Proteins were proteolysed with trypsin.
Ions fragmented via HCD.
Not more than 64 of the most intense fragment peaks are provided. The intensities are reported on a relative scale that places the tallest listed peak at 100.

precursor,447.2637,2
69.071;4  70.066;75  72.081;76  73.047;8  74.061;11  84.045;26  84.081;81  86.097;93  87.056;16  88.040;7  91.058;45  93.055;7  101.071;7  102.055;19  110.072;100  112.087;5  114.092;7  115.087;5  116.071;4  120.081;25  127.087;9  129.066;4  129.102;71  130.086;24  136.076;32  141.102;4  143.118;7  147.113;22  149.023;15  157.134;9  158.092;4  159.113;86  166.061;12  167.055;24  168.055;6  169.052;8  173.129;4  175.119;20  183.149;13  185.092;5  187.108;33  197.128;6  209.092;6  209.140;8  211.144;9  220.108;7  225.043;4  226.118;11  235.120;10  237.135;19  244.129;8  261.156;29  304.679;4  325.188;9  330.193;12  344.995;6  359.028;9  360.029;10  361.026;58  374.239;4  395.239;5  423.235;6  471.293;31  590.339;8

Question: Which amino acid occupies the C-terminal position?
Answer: K = lysine.

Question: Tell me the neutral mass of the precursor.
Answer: Take the m/z, subtract 1.00728, multiply what remains by 2, and you get 892.513 Da.

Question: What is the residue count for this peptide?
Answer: The peptide has 8 residues.

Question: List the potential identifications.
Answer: SVVHPINK
How sure: 99%

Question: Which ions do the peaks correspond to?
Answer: 147.11 [y1+], 261.16 [y2+], 374.24 [y3+], 471.29 [y4+], 304.68 [y5++], 187.11 [b2+], 423.24 [b4+], 129.10 [y1-H2O+], 130.09 [y1-NH3+], 244.13 [y2-NH3+], 159.11 [a2+], 395.24 [a4+], 183.15 [int PI-CO], 209.14 [int VH-CO], 211.14 [int PI], 235.12 [int HP], 237.14 [int VH], 325.19 [int PIN], 70.07 [immonium P], 72.08 [immonium V], 84.08 [immonium K-NH3], 86.10 [immonium L/I], 87.06 [immonium N], 110.07 [immonium H]

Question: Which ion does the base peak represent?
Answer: Identity of m/z 110.072: immonium H - the immonium ion of histidine.

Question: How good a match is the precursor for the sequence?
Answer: Calculation gives m/z 447.2638, hence an error of -0.2 ppm.

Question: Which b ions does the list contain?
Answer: b2 and b4.

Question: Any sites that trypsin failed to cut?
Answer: No missed sites.